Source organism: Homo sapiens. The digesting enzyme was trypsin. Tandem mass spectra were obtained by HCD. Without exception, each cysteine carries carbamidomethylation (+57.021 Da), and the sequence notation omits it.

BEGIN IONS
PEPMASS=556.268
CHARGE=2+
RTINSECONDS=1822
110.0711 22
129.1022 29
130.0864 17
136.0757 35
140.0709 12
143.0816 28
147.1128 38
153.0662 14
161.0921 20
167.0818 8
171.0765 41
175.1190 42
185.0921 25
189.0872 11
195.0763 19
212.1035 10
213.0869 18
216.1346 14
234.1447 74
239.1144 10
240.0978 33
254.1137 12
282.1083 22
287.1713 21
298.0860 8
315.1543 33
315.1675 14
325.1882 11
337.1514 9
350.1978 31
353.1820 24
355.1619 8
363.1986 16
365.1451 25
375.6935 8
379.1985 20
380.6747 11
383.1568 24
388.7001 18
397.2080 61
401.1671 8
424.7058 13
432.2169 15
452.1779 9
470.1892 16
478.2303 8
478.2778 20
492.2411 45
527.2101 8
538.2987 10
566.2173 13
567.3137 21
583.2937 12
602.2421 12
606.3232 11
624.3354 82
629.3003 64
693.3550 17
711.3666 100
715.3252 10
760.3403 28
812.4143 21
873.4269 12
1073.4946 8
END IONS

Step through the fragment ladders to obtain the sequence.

With a charge of 2+, the precursor at m/z 556.268 amounts to 1110.521 Da as a neutral molecule.

y-ion series, C-terminus onward, starting at 19.018 (water plus a proton):
y1 147.1128: +128.0950 = K
y2 234.1447: +87.0319 = S
y3 397.2080: +163.0633 = Y
y5 567.3137: +170.1057 = a gap, perhaps A + V, or G + L/I
y6 624.3354: +57.0217 = G
y7 711.3666: +87.0312 = S
y8 812.4143: +101.0477 = T
From: last y ion; to: whole peptide (MH+); difference: 299.11 = an open gap

b ladder from the N-terminus, baseline proton = 1.007:
b2 213.0869: +212.0796 = a gap, perhaps D + P
b4 401.1671: +188.0802 = a gap, perhaps G + M, or S + T
b ion 602.2421: +201.0750 = a gap, perhaps N + S
b ion 715.3252: +113.0831 = L/I
The last b ion falls 378.19 short of MH+ minus water, which corresponds to an open gap

The complement of y 812.4143 lies 87.03 from b 213.0869: S
The complement of y 567.3137 lies 57.02 from b 602.2421: G

That gives {212.0796}STSGGLYSK; these steps do not settle the rest. Mass does not tell L from I, so L stands for either.

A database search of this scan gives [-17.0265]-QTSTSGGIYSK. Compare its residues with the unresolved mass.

Gap 212.0796 -> [-17.0265]-QT (212.080)
Calculated mass 1110.519 Da; observed 1110.521 Da.

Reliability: 99%
Labelled peaks:
- y(1), 147.1128
- y(2), 234.1447
- y(3), 397.2080
- y(5), 567.3137
- y(6), 624.3354
- y(7), 711.3666
- y(8), 812.4143
- b(2), 213.0869
- b(4), 401.1671
- b(7), 602.2421
- b(8), 715.3252
- y(1)-H2O, 129.1022
- y(1)-NH3, 130.0864
- y(2)-H2O, 216.1346
- y(3)-H2O, 379.1985
- y(6)-H2O, 606.3232
- y(7)-H2O, 693.3550
- y(10)-NH3^2+, 492.2411
- b(2)-H2O, 195.0763
- b(3)-H2O, 282.1083
- b(4)-H2O, 383.1568
- b(5)-H2O, 470.1892
- b(6)-H2O, 527.2101
- a(2), 185.0921
- int. TS-CO, 161.0921
- int. TS-H2O, 171.0765
- int. TS, 189.0872
- int. SGGI, 315.1675
- imm Y, 136.0757